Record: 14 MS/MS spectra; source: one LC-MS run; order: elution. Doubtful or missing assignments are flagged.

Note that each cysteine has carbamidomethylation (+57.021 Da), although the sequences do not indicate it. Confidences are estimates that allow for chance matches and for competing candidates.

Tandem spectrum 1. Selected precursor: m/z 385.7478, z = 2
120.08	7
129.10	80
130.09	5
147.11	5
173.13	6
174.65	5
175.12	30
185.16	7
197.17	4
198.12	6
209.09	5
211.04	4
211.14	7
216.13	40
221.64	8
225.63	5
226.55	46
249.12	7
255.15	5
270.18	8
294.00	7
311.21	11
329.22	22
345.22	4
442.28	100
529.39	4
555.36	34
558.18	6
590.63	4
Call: SKIPIGR (65%); alternatively SKIPLGR (10%)
I/L variants: identical fragment masses.
Assigned peaks for the first candidate:
120.08	7	unknown
129.10	80	unknown
130.09	5	unknown
147.11	5	unknown
173.13	6	unknown
174.65	5	unknown
175.12	30	y(1)
185.16	7	unknown
197.17	4	unknown
198.12	6	b(2)-H2O
209.09	5	unknown
211.04	4	unknown
211.14	7	internal-IP
216.13	40	b(2)
221.64	8	y(4)++
225.63	5	unknown
226.55	46	unknown
249.12	7	unknown
255.15	5	unknown
270.18	8	b(5)++
294.00	7	unknown
311.21	11	b(3)-H2O
329.22	22	b(3)
345.22	4	y(3)
442.28	100	y(4)
529.39	4	unknown
555.36	34	y(5)
558.18	6	unknown
590.63	4	unknown

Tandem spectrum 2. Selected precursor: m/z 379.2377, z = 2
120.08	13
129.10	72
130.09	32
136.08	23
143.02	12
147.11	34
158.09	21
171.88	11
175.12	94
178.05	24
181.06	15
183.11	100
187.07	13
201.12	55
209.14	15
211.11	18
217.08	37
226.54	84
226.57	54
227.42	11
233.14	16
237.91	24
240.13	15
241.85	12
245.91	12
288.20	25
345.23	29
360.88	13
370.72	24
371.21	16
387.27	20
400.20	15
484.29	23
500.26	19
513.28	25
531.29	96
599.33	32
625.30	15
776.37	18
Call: not identified

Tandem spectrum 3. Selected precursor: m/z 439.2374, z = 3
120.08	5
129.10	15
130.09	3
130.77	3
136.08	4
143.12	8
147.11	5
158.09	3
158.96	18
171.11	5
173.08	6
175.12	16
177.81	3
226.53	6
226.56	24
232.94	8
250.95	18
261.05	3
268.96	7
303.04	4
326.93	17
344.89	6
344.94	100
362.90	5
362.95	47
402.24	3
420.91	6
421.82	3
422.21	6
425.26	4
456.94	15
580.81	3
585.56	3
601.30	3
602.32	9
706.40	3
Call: unassigned

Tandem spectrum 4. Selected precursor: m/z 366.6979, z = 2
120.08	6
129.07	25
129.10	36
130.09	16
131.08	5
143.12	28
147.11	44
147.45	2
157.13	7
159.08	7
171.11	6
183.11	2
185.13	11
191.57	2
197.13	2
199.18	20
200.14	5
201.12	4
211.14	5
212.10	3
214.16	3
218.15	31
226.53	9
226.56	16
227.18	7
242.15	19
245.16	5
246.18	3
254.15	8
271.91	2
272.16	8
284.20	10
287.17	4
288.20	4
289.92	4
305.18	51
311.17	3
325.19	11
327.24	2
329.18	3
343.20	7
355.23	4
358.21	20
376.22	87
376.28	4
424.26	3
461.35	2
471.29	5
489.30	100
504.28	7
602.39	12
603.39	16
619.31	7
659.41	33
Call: none found
A peptide near this m/z would explain some peaks: AGIIASAK [z=2] - 129.07 (b(2)); 147.11 (y(1)); 218.15 (y(2)); 242.15 (b(3)); 305.18 (y(3)); 355.23 (b(4)); 376.22 (y(4)); 489.30 (y(5)); 602.39 (y(6)); 659.41 (y(7))

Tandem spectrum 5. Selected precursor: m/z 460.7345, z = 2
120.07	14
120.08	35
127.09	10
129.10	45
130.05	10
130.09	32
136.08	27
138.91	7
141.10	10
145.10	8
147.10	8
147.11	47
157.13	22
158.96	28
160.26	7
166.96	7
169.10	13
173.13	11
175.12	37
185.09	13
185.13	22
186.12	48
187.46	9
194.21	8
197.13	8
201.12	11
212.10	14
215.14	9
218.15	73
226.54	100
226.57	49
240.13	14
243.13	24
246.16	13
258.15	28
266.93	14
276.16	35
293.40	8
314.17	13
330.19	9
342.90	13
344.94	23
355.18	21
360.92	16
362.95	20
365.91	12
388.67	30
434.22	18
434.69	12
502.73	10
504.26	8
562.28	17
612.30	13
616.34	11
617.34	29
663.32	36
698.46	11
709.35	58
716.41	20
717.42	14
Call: GSLTQMQR (60%)
Assigned peaks:
120.07	14	unknown
120.08	35	unknown
127.09	10	unknown
129.10	45	unknown
130.05	10	unknown
130.09	32	unknown
136.08	27	unknown
138.91	7	unknown
141.10	10	unknown
145.10	8	unknown
147.10	8	unknown
147.11	47	unknown
157.13	22	unknown
158.96	28	unknown
160.26	7	unknown
166.96	7	unknown
169.10	13	unknown
173.13	11	unknown
175.12	37	y(1)
185.09	13	unknown
185.13	22	unknown
186.12	48	unknown
187.46	9	unknown
194.21	8	unknown
197.13	8	unknown
201.12	11	unknown
212.10	14	unknown
215.14	9	unknown
218.15	73	unknown
226.54	100	unknown
226.57	49	unknown
240.13	14	b(3)-H2O
243.13	24	unknown
246.16	13	unknown
258.15	28	b(3)
266.93	14	unknown
276.16	35	unknown
293.40	8	unknown
314.17	13	unknown
330.19	9	unknown
342.90	13	unknown
344.94	23	unknown
355.18	21	unknown
360.92	16	unknown
362.95	20	unknown
365.91	12	unknown
388.67	30	unknown
434.22	18	y(3)
434.69	12	unknown
502.73	10	unknown
504.26	8	unknown
562.28	17	y(4)
612.30	13	unknown
616.34	11	unknown
617.34	29	unknown
663.32	36	y(5)
698.46	11	unknown
709.35	58	unknown
716.41	20	unknown
717.42	14	unknown

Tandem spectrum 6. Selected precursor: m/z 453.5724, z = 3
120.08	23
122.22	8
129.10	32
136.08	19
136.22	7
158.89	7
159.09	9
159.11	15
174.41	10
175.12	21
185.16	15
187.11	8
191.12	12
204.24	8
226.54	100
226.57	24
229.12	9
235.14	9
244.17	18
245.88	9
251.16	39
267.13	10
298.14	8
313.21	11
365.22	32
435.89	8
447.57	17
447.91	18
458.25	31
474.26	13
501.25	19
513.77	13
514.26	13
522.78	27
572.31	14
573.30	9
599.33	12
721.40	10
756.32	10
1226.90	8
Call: AAQSVGQALAETGR (40%)
Assigned peaks:
120.08	23	unknown
122.22	8	unknown
129.10	32	unknown
136.08	19	unknown
136.22	7	unknown
158.89	7	unknown
159.09	9	unknown
159.11	15	unknown
174.41	10	unknown
175.12	21	y(1)
185.16	15	unknown
187.11	8	unknown
191.12	12	unknown
204.24	8	unknown
226.54	100	unknown
226.57	24	unknown
229.12	9	unknown
235.14	9	unknown
244.17	18	unknown
245.88	9	unknown
251.16	39	unknown
267.13	10	y(5)++
298.14	8	unknown
313.21	11	unknown
365.22	32	unknown
435.89	8	unknown
447.57	17	precursor-H2O+++
447.91	18	precursor-H2O+++ iso1
458.25	31	unknown
474.26	13	unknown
501.25	19	unknown
513.77	13	unknown
514.26	13	b(6)
522.78	27	unknown
572.31	14	unknown
573.30	9	unknown
599.33	12	unknown
721.40	10	unknown
756.32	10	unknown
1226.90	8	unknown

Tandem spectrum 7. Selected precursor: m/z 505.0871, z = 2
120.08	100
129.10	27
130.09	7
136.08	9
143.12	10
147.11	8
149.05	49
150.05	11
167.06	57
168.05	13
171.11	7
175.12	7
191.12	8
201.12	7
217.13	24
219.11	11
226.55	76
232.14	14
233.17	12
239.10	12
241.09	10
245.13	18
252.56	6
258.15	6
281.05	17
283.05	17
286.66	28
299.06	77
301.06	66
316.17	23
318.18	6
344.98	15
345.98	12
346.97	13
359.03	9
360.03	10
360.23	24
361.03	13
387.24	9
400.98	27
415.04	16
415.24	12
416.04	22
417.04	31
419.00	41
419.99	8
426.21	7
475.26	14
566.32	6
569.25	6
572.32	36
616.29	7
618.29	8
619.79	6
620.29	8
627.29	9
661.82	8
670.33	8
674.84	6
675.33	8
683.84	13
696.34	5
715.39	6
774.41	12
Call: not identified

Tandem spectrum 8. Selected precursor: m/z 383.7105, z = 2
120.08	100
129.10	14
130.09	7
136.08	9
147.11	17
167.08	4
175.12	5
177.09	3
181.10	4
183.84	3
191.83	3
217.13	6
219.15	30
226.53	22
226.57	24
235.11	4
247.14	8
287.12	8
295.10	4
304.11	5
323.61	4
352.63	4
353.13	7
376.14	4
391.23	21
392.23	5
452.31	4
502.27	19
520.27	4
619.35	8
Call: unassigned

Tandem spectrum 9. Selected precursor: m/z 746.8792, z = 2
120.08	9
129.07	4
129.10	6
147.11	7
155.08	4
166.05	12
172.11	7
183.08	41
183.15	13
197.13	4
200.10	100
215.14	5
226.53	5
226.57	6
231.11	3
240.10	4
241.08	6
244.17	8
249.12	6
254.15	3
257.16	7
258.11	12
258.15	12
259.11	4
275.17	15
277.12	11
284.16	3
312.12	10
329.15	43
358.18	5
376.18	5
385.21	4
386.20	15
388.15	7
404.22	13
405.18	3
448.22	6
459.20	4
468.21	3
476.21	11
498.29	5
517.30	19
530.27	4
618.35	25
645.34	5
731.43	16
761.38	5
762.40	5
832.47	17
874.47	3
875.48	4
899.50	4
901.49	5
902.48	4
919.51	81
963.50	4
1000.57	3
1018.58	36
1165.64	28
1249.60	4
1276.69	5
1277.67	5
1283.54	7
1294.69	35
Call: unknown
A peptide near this m/z would explain some peaks: AQEFVSTLTLEQK [z=2] - 147.11 (y(1)); 200.10 (b(2)); 275.17 (y(2)); 329.15 (b(3)); 404.22 (y(3)); 476.21 (b(4)); 517.30 (y(4)); 618.35 (y(5)); 731.43 (y(6)); 832.47 (y(7)); 919.51 (y(8)); 1018.58 (y(9)); 1165.64 (y(10)); 1294.69 (y(11))

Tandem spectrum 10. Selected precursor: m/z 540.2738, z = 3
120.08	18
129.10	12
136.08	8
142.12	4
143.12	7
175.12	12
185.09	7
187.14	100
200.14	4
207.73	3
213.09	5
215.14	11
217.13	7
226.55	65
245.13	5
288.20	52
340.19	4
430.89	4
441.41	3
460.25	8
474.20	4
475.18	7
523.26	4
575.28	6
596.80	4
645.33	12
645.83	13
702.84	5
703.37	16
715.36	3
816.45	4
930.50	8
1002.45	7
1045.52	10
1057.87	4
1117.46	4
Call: TIDPFDNIKDGDIR (90%); alternatively TIDPFDQVKDGDIR (5%)
The fragments do not clearly separate these candidates.
Calculated mass: 1617.7999 Da
Backbone bonds with an ion: 11 of 13
Assigned peaks for the first candidate:
120.08	18	Imm-F
129.10	12	unknown
136.08	8	unknown
142.12	4	unknown
143.12	7	unknown
175.12	12	y(1)
185.09	7	internal-DP-CO
187.14	100	a(2)
200.14	4	unknown
207.73	3	unknown
213.09	5	internal-DP
215.14	11	b(2)
217.13	7	internal-PF-CO
226.55	65	unknown
245.13	5	internal-PF
288.20	52	y(2)
340.19	4	unknown
430.89	4	unknown
441.41	3	unknown
460.25	8	y(4)
474.20	4	internal-PFDN
475.18	7	internal-DPFD
523.26	4	y(9)++
575.28	6	y(5)
596.80	4	y(10)++
645.33	12	y(11)++
645.83	13	y(11)++ iso1
702.84	5	y(12)++
703.37	16	y(6)
715.36	3	unknown
816.45	4	y(7)
930.50	8	y(8)
1002.45	7	unknown
1045.52	10	y(9)
1057.87	4	unknown
1117.46	4	unknown

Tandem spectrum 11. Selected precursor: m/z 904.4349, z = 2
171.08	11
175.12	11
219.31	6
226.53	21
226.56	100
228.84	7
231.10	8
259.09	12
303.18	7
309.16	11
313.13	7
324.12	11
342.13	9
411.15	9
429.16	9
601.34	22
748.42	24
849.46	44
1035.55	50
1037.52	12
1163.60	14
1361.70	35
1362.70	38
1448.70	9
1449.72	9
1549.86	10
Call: unknown

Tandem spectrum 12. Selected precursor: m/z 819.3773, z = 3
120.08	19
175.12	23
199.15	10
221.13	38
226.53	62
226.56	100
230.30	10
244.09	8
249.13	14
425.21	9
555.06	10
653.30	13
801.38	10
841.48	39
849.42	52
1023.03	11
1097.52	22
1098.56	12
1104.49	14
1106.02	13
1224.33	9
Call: no peptide assigned

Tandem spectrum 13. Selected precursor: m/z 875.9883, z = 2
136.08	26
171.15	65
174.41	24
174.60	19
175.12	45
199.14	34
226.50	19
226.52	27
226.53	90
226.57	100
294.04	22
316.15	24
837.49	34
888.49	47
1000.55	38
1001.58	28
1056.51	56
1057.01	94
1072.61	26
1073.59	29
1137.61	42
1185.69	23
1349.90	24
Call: ITTYSLAILNAGSTLGR (90%)
Calculated mass: 1749.9625 Da
Backbone bonds with an ion: 5 of 16
Assigned peaks:
136.08	26	Imm-Y
171.15	65	unknown
174.41	24	unknown
174.60	19	unknown
175.12	45	y(1)
199.14	34	unknown
226.50	19	unknown
226.52	27	unknown
226.53	90	unknown
226.57	100	unknown
294.04	22	unknown
316.15	24	unknown
837.49	34	unknown
888.49	47	y(9)
1000.55	38	unknown
1001.58	28	y(10)
1056.51	56	unknown
1057.01	94	unknown
1072.61	26	y(11)
1073.59	29	b(10)-NH3
1137.61	42	unknown
1185.69	23	y(12)
1349.90	24	unknown

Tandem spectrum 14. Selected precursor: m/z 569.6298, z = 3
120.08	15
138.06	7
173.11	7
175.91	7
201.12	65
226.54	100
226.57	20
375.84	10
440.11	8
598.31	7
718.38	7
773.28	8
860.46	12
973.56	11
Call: DISAEAFIAAYASHLK (60%)
Assigned peaks:
120.08	15	Imm-F
138.06	7	unknown
173.11	7	unknown
175.91	7	unknown
201.12	65	a(2)
226.54	100	unknown
226.57	20	unknown
375.84	10	unknown
440.11	8	unknown
598.31	7	unknown
718.38	7	y(6)
773.28	8	unknown
860.46	12	y(8)
973.56	11	y(9)

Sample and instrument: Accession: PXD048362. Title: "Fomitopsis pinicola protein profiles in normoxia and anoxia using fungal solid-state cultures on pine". Species sampled: Fomitopsis pinicola. Proteins were digested with trypsin. Instrument for these spectra: Orbitrap Exploris 480.